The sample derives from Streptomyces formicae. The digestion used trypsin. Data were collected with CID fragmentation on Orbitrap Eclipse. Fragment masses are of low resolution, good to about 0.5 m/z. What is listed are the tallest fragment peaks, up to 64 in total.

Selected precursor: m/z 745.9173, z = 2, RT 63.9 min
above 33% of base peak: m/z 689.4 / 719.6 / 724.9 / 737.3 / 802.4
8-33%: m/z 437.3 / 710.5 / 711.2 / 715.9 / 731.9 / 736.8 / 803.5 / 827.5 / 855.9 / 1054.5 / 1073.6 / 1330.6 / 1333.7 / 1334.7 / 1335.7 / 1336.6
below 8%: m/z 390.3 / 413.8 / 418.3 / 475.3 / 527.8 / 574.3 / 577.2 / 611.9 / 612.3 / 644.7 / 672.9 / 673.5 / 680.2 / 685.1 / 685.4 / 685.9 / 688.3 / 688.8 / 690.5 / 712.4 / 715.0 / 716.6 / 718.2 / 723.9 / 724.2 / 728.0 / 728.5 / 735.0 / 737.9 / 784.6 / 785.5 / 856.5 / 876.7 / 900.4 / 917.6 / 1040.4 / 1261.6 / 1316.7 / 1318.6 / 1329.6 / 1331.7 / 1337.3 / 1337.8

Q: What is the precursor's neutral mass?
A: Mass (neutral) 1489.820 Da, computed as (m/z − 1.00728) × 2.

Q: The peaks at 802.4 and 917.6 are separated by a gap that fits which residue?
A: The residue matching the gap of 115.2 is aspartate (D), residue mass 115.0.

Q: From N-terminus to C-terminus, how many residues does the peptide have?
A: Residue count: 10.

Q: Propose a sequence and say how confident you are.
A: [+304.2071]-LGVDHIDVYR (0.99)

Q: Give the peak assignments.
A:
- 437.3: y3
- 802.4: y6
- 917.6: y7
- 1073.6: y9
- 418.3: b1
- 475.3: b2
- 574.3: b3
- 689.4: b4
- 1054.5: b7
- 1316.7: b9
- 900.4: y7-NH3
- 390.3: a1
- 737.3: parent-H2O²⁺
- 690.5: b4 iso1
- 803.5: y6 iso1

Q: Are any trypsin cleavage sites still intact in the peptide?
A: Missed cleavages: none.

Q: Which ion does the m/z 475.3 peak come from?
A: The identity of the m/z 475.3 peak is b2: the first 2 residues (LG), charge 1+.

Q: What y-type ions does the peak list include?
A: y3, y6, y7 and y9.